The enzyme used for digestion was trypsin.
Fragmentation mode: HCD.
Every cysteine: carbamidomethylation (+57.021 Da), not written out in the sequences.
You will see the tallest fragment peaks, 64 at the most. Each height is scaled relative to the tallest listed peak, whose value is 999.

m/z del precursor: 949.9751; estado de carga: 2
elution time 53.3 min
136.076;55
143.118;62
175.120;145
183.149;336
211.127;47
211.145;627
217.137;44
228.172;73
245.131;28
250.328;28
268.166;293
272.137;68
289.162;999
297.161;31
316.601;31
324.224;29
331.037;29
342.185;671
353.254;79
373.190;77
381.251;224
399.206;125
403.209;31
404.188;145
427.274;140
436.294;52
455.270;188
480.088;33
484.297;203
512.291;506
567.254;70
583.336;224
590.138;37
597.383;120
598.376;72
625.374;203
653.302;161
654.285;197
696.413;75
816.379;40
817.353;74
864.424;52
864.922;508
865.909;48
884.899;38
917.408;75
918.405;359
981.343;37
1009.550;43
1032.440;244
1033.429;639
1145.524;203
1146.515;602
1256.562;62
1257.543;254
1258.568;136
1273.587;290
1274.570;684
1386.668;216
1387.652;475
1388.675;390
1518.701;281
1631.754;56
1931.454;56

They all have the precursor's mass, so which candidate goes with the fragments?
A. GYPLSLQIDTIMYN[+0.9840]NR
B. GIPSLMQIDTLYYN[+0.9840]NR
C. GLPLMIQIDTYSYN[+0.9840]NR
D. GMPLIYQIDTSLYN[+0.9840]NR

The answer is C, GLPLMIQIDTYSYN[+0.9840]NR.

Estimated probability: 0.99
Matched peaks: y2 (289.162), y10 (1274.570), internal-PLM (342.185), y8 (1033.429), internal-LP (211.145), y9 (1146.515), y14^2+ (864.922), b5 (512.291), y11 (1387.652), y7 (918.405), internal-LP-CO (183.149), b3 (268.166), y12 (1518.701), y10-NH3 (1257.543), b4 (381.251), a5 (484.297), b6 (625.374), y5 (654.285), internal-LPLM (455.270), y1 (175.120), y3 (404.188), a6 (597.383), a4 (353.254), internal-MIQ (373.190), internal-PLMIQI (696.413), y6 (817.353), y4 (567.254), y2-NH3 (272.137), a2 (143.118), y10-H2O (1256.562), y13 (1631.754), immonium Y (136.076), internal-LM-CO (217.137), y13^2+ (816.379), internal-LM (245.131)